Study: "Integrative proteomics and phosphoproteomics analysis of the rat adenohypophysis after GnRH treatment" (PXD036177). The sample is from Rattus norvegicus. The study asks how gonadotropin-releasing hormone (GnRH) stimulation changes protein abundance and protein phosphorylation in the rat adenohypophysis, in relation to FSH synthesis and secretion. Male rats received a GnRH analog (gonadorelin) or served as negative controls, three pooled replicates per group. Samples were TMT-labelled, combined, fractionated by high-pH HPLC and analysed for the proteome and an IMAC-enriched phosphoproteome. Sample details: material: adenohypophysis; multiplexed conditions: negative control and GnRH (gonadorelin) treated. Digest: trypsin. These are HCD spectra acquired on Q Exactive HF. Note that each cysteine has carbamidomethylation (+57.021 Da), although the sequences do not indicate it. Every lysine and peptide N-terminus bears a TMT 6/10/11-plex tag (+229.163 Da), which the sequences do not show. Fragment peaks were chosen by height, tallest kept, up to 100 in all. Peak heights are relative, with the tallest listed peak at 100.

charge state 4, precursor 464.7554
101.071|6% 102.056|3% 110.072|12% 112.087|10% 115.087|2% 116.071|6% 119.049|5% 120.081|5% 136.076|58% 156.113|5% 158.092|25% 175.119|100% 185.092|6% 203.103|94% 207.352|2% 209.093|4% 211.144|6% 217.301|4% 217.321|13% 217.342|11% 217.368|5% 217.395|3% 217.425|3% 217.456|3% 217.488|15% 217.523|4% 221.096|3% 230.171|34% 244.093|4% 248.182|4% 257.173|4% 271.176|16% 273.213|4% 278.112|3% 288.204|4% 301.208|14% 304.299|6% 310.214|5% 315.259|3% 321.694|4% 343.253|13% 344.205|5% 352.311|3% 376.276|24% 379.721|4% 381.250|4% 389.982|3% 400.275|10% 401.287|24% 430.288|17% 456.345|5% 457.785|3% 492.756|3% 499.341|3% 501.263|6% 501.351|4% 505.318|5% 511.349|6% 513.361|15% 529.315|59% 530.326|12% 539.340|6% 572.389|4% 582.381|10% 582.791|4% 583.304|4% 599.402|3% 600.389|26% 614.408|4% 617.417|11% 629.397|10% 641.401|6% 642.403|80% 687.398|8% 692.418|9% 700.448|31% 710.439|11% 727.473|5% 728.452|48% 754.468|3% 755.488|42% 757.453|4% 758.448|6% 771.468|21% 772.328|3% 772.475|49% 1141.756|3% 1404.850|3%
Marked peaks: immonium E 102.056, immonium H 110.072, immonium Y 136.076, cleaved tag 230.171, y2^2 257.173, a1 315.259, b1 343.253, y4^2 344.205, y1 376.276, y5^2 379.721, b2 430.288, y7-NH3^2 492.756, y7^2 501.263, a3 501.351, b3-H2O 511.349, y8^2 582.791, y4 687.398, b4 692.418, y5 758.448
ID: ISVYYNEASSHK
How sure: 99%
PTMs: only the fixed ones | Calculated monoisotopic mass: 1854.9882 Da | Mass error: +2.3 ppm | Share of listed intensity explained: 19% | Bond coverage: 8 of 11 | Source protein: Tubulin beta-3 chain (Tubb3, Q4QRB4) | Location: 47-58 | Taxon: Rattus norvegicus | Precursor neutral mass: 1854.992 Da | Stretches of unproven order: V3-Y4, N6-E7